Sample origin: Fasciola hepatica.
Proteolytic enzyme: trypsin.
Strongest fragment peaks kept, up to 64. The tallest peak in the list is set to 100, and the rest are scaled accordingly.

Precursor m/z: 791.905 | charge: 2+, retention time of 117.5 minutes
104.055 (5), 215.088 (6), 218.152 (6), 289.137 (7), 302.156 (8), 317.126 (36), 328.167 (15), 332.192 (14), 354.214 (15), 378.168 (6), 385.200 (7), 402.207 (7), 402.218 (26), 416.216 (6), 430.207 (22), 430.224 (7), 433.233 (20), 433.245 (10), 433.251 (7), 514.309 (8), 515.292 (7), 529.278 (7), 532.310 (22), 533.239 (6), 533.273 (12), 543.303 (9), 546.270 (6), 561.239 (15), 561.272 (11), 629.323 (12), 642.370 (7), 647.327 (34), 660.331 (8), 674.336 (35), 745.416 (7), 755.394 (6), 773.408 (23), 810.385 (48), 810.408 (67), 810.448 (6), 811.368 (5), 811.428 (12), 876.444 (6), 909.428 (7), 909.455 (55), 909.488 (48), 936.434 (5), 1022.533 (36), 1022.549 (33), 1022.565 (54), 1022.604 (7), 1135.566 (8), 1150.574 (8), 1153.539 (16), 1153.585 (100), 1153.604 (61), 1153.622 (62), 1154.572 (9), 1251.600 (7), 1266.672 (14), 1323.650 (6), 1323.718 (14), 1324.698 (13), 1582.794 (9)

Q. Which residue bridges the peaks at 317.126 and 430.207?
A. Gap of 113.081 observed, consistent with residue mass 113.084 for leucine or isoleucine (L/I).

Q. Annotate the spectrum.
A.
| m/z | ion |
|---|---|
| 218.15 | y2 |
| 332.19 | y3 |
| 433.25 | y4 |
| 532.31 | y5 |
| 647.33 | y6 |
| 810.41 | y7 |
| 909.46 | y8 |
| 1022.55 | y9 |
| 1153.59 | y10 |
| 1266.67 | y11 |
| 1323.72 | y12 |
| 317.13 | b4 |
| 430.21 | b5 |
| 674.34 | b7 |
| 773.41 | b8 |
| 1150.57 | b11 |
| 1251.60 | b12 |
| 416.22 | y4-NH3 |
| 515.29 | y5-NH3 |
| 629.32 | y6-H2O |
| 1135.57 | y10-H2O |
| 755.39 | b8-H2O |
| 402.22 | a5 |
| 1582.79 | precursor |
| 104.06 | imm M |

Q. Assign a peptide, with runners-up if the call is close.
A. GAMGIMLVYDVTNAK
Estimated probability: 99%
Alternative assignments: none in contention

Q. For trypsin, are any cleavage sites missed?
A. None.

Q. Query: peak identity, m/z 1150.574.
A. The annotation at m/z 1150.574 is b11, which stands for the first 11 residues (GAMGIMLVYDV), charge 1+.

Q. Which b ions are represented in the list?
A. b4, b5, b7, b8, b11 and b12.